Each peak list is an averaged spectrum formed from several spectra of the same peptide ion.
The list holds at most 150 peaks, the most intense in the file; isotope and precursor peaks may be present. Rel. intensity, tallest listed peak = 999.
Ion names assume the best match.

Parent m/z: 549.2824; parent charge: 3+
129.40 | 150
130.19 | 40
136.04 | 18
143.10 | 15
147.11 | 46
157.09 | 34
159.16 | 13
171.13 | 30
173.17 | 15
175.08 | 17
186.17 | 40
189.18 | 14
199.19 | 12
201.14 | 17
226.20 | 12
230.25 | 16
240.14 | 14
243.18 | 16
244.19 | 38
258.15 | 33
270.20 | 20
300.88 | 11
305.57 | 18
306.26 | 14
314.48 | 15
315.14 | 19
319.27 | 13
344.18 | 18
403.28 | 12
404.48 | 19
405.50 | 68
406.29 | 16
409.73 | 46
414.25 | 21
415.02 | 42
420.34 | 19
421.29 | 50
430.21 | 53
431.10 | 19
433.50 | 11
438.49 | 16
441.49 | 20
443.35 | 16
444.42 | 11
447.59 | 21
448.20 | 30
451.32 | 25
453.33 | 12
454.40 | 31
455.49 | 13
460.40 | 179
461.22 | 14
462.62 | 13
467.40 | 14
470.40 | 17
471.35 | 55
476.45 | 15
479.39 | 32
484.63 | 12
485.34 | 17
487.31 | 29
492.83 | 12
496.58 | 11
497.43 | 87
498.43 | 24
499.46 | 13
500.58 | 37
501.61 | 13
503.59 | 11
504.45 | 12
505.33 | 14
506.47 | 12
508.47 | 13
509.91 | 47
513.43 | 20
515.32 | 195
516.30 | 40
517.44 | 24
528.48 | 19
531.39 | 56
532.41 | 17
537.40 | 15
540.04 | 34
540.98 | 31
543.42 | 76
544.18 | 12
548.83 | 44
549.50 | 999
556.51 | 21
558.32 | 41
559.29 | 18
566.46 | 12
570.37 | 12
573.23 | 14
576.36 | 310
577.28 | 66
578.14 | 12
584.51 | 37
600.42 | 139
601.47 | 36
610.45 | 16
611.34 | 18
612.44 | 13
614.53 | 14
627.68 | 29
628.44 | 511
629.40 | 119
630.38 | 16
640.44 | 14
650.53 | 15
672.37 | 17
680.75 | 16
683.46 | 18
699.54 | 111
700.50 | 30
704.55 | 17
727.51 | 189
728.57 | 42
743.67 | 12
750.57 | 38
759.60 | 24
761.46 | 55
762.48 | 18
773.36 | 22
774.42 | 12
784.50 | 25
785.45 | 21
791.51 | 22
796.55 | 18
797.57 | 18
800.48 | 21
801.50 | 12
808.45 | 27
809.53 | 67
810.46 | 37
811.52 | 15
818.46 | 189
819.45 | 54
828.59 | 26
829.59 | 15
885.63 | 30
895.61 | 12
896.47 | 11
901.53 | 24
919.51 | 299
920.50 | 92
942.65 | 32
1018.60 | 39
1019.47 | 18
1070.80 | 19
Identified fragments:
- y1, 147.11
- y3, 319.27
- y8 2+, 409.73
- b4, 414.25
- b8 2+, 415.02
- y9 2+, 460.40
- y15 3+ or b5-H2O, 497.43
- y10 2+, 509.91
- b5, 515.32
- b5 13C, 516.30
- p-H2O 3+, 543.42
- y5-H2O, 558.32
- y5-H2O 13C, 559.29
- y5, 576.36
- y5 13C, 577.28
- a6, 600.42
- b6, 628.44
- b6 13C, 629.40
- a7, 699.54
- b7, 727.51
- b7 13C, 728.57
- y7, 761.46
- y7 13C, 762.48
- y8, 818.46
- y8 13C, 819.45
- b8, 828.59
- b8 13C, 829.59
- b9, 885.63
- y9, 919.51
- y9 13C, 920.50
- b10, 942.65
- y10, 1018.60
- y10 13C, 1019.47
Assignment: REGATLVTGGKPC[Carbamidomethyl]GDK (confidence 99%)
Chemical formula: C67H116N22O24S | Intensity explained: 47% | Order taken from the database: R1-A4, P12-C13, G14-D15

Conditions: Sample organism: Zea mays. Fragmentation was carried out by HCD. Low-resolution MS/MS; allow 0.5 m/z on fragment masses.